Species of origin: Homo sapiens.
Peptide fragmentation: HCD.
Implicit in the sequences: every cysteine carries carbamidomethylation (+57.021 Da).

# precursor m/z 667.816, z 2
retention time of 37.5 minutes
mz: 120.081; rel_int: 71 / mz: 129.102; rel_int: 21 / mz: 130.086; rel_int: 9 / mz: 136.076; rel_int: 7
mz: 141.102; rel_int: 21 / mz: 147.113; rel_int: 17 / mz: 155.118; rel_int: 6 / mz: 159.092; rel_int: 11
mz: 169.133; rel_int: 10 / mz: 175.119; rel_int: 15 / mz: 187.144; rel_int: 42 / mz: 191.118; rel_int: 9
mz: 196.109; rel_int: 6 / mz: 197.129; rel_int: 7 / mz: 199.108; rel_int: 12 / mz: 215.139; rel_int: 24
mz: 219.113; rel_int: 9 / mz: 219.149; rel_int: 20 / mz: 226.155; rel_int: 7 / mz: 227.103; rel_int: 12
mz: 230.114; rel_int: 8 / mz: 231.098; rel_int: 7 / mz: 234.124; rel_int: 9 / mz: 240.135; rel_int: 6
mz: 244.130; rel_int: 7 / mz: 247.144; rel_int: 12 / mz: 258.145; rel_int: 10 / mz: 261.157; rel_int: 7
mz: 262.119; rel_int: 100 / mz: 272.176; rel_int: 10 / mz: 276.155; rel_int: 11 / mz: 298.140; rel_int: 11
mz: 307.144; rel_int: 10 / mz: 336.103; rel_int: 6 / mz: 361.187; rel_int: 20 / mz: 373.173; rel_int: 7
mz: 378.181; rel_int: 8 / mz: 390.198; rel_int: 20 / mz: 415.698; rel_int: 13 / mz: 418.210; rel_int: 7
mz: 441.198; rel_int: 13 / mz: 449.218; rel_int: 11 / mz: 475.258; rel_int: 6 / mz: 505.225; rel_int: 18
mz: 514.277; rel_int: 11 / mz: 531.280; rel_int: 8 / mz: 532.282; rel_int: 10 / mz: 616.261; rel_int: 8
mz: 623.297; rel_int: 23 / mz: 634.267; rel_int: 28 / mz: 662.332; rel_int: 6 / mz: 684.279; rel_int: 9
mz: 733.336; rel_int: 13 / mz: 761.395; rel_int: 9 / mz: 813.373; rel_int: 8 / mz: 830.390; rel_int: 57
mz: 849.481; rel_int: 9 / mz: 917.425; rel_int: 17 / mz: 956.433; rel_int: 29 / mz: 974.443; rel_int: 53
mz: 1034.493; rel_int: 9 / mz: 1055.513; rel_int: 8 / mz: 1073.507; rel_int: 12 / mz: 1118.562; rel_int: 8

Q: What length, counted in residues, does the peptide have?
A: It contains 12 residues.

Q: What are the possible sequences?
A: {"[Carbamyl]-AFVGSPVEDNEK": "99%"}

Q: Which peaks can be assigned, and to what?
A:
* 120.08 = imm(F)
* 129.10 = y1-H2O+
* 130.09 = y1-NH3+
* 147.11 = y1+
* 169.13 = internal-PV-CO
* 197.13 = internal-PV
* 219.15 = internal-FV-CO
* 234.12 = a2+
* 244.13 = internal-VGS
* 247.14 = internal-FV
* 258.15 = y2-H2O+
* 262.12 = b2+
* 276.16 = y2+
* 361.19 = b3+
* 373.17 = y3-NH3+
* 390.20 = y3+
* 415.70 = y7++
* 418.21 = b4+
* 441.20 = internal-PVED
* 505.23 = y4+
* 616.26 = y5-H2O+
* 634.27 = y5+
* 684.28 = internal-PVEDNE
* 733.34 = y6+
* 917.43 = y8+
* 956.43 = y9-H2O+
* 974.44 = y9+
* 1073.51 = y10+

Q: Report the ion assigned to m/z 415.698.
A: The peak at m/z 415.698 belongs to y7++, i.e. the last 7 residues (PVEDNEK), charge 2+.

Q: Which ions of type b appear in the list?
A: b2, b3 and b4.

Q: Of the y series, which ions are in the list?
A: y1, y2, y3, y4, y5, y6, y7, y8, y9 and y10.

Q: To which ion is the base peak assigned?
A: The m/z 262.119 peak is b2+, meaning the first 2 residues (AF), charge 1+.